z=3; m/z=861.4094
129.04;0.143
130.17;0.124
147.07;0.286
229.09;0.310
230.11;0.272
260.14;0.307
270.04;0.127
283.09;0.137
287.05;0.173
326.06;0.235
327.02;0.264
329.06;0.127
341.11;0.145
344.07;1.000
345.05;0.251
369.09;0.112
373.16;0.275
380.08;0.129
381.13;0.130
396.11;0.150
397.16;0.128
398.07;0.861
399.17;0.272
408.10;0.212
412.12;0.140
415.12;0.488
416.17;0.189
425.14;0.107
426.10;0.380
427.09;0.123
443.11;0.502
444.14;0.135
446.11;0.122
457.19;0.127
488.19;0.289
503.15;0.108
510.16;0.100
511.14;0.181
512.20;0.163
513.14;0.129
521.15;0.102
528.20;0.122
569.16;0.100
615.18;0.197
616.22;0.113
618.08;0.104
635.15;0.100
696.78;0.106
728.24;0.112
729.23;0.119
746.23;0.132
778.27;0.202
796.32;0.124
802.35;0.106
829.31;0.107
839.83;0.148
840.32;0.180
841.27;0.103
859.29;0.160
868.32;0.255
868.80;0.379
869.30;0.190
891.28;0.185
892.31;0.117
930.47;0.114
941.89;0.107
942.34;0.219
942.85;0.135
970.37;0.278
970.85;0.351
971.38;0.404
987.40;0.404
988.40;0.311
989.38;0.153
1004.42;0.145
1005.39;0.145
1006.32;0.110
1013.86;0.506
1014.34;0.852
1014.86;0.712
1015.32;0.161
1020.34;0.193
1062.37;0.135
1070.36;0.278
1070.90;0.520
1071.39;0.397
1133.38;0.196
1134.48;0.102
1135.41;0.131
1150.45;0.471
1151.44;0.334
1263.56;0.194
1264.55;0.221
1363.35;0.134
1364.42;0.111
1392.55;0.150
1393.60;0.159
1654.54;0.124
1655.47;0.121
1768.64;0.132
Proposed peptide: GGNDVISGFGGNDELYGNRGDDLLK
Est. probability: 99%
Modified residues: none | Chemical formula: C109H168N32O41 | Monoisotopic mass: 2581.2045 Da | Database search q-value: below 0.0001 | Residues the ladder does not order: G1-N3, G11-D13, N18-D21
Explained peaks:
m/z 344.07: b4
m/z 1014.34: y19++
m/z 1070.90: y20++
m/z 443.11: b5
m/z 1150.45: y10
m/z 987.40: y9
m/z 426.10: b5-NH3
m/z 868.80: y16++
m/z 970.85: y18++
m/z 1151.44: y10 isotope
m/z 988.40: y9 isotope
m/z 229.09: b3
m/z 260.14: y2
m/z 488.19: y4
m/z 147.07: y1
m/z 373.16: y3
m/z 327.02: b4-NH3
m/z 326.06: b4-H2O
m/z 942.34: y17++
m/z 1263.56: y11
m/z 840.32: y15++
m/z 1393.60: y12 isotope
m/z 1392.55: y12
m/z 129.04: y1-H2O
m/z 444.14: b5 isotope
m/z 427.09: b5-NH3 isotope
m/z 528.20: a6
m/z 930.47: y8
m/z 829.31: b9-H2O
m/z 425.14: b5-H2O
m/z 696.78: y12++

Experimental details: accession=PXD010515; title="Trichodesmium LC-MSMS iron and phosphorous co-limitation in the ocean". The sample originates from Trichodesmium erythraeum IMS101. Sample details: strain: IMS101. The peptides result from digestion with trypsin. Instrument | Orbitrap Fusion. Low-resolution MS/MS; allow 0.5 m/z on fragment masses.